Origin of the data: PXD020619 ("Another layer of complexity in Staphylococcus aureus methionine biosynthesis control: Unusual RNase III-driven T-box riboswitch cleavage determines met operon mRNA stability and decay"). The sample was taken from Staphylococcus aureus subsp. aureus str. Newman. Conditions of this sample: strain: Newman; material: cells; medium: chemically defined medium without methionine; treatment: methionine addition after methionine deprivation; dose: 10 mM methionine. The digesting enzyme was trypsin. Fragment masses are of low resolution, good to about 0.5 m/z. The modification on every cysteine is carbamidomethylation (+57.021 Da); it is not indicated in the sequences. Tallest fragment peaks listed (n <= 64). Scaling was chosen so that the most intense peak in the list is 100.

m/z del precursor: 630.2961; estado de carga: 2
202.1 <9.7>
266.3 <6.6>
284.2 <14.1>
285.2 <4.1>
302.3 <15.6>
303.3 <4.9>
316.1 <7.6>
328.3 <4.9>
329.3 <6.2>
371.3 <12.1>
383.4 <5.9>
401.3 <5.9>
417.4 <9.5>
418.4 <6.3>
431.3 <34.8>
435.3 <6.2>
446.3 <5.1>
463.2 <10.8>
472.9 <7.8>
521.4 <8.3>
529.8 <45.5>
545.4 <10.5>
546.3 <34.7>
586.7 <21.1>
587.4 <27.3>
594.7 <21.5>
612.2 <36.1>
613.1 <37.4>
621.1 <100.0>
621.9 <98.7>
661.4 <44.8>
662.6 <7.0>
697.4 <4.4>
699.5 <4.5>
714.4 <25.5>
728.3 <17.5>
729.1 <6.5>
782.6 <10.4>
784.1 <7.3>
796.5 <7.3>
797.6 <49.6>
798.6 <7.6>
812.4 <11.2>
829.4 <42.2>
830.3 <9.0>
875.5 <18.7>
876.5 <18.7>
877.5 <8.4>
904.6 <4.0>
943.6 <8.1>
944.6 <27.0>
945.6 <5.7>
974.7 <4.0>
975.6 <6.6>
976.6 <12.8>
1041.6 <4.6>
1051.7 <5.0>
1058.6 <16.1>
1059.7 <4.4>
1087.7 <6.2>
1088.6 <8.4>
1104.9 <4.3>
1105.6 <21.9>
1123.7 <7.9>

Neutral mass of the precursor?
Take the m/z, subtract 1.00728, multiply what remains by 2, and you get 1258.578 Da.

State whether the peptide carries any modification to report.
Yes, it is modified: a heavy SILAC label on K5 and a heavy SILAC label on K10.

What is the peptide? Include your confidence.
SNNFK(+8)DDFEK(+8)
Confidence in the match: firm
Not ruled out: n/a

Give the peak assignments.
[(284.2, "y2"), (431.3, "y3"), (546.3, "y4"), (661.4, "y5"), (797.6, "y6"), (944.6, "y7"), (472.9, "y7++"), (1058.6, "y8"), (529.8, "y8++"), (202.1, "b2"), (316.1, "b3"), (463.2, "b4"), (714.4, "b6"), (829.4, "b7"), (976.6, "b8"), (1105.6, "b9"), (266.3, "y2-H2O"), (1041.6, "y8-NH3"), (446.3, "b4-NH3"), (697.4, "b6-NH3"), (812.4, "b7-NH3"), (1088.6, "b9-NH3"), (435.3, "a4"), (621.1, "parent-H2O++"), (798.6, "y6 isotope"), (830.3, "b7 isotope"), (945.6, "y7 isotope"), (1059.7, "y8 isotope")]